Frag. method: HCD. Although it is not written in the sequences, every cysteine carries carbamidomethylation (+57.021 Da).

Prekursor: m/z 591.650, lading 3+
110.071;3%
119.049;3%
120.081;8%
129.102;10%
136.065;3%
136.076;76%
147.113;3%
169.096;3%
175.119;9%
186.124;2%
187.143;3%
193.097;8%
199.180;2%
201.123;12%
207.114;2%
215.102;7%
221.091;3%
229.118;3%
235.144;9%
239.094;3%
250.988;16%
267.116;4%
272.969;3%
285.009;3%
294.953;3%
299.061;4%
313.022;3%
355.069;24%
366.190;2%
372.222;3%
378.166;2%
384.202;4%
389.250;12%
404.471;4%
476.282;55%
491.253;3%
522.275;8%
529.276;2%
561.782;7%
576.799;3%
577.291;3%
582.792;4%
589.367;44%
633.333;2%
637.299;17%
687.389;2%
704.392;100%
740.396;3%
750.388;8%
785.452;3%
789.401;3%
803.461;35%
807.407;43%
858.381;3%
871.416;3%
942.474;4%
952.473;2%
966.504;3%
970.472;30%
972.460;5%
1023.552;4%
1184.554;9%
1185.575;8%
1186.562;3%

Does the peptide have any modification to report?
None to report.

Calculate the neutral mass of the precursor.
Taking the proton mass 1.00728 off the m/z and then multiplying by 3 gives 1771.928 Da.

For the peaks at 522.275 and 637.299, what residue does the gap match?
The separation is 115.024, consistent with aspartate (D) at residue mass 115.027.

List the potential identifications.
KMYVDIGYVDLSTIR - 90%

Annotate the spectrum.
mz,ion
704.39,y6
136.08,imm Y
476.28,y4
589.37,y5
807.41,b7
803.46,y7
970.47,b8
637.30,b5
389.25,y3
201.12,internal LS
175.12,y1
750.39,b6
193.10,internal GY-CO
522.28,b4
215.10,internal VD
942.47,a8
1023.55,y9
491.25,internal YVDI
785.45,y7-H2O
229.12,internal DI
789.40,b7-H2O
221.09,internal GY
372.22,y3-NH3
378.17,internal YVD
186.12,y3-H2O++

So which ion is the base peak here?
For m/z 704.392, the assignment is y6: the last 6 residues (DLSTIR), charge 1+.

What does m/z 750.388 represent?
That's b6 at m/z 750.388, in other words the first 6 residues (KMYVDI), charge 1+.